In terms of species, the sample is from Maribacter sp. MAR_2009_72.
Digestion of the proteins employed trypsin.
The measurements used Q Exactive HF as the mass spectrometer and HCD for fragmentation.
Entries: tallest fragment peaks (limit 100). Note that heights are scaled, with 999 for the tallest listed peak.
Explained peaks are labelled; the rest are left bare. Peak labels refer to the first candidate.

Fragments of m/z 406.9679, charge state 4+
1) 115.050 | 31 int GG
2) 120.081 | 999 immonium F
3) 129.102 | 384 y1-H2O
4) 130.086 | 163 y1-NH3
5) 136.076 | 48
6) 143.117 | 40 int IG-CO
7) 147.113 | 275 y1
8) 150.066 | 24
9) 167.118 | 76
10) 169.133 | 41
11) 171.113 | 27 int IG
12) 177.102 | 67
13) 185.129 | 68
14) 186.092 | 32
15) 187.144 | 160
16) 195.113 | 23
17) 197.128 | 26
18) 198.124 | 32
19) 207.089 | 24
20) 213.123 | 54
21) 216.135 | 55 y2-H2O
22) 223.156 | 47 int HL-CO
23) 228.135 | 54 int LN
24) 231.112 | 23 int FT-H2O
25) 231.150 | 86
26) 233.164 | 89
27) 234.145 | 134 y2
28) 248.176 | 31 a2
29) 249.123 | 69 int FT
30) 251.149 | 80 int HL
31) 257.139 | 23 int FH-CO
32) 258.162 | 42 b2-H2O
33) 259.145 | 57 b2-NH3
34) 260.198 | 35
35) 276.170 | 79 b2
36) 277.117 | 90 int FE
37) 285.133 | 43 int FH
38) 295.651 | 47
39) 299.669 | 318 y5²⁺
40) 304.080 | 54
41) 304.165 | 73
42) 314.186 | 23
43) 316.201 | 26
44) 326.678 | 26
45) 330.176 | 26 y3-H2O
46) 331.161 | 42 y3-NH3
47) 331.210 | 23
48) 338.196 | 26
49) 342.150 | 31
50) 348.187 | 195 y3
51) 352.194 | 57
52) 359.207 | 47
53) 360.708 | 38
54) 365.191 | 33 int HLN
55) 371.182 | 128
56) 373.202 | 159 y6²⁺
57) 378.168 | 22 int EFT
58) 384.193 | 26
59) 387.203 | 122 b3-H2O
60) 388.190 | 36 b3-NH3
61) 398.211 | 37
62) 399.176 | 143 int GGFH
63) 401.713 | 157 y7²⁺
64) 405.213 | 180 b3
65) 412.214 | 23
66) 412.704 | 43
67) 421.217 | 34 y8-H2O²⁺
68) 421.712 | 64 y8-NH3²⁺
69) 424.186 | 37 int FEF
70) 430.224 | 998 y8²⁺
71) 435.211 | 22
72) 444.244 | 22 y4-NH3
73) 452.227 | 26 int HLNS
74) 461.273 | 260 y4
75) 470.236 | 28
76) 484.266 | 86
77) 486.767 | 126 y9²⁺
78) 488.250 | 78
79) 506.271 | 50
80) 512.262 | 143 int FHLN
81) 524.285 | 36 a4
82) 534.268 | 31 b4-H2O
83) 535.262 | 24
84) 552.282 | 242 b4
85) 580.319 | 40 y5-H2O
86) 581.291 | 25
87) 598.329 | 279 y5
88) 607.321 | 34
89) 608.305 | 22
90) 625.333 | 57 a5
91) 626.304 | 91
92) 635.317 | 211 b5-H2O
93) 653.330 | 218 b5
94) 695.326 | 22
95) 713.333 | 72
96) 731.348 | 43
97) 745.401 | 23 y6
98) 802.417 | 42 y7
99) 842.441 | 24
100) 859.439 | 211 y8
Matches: {"KFEFTIGGFHLNSK": "very strong"}
PTMs: none
Formula: C77H113N19O20
Precursor mass error: +1.0 ppm
Bonds covered: 12 of 13
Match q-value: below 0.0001
Protein: DNA-binding response regulator, OmpR family, contains REC and winged-helix (WHTH) domain (SAMN05192540_3334, A0A1H4T1C9)
Precursor neutral mass: 1623.842 Da
Residues whose order the peaks leave open: K1-F2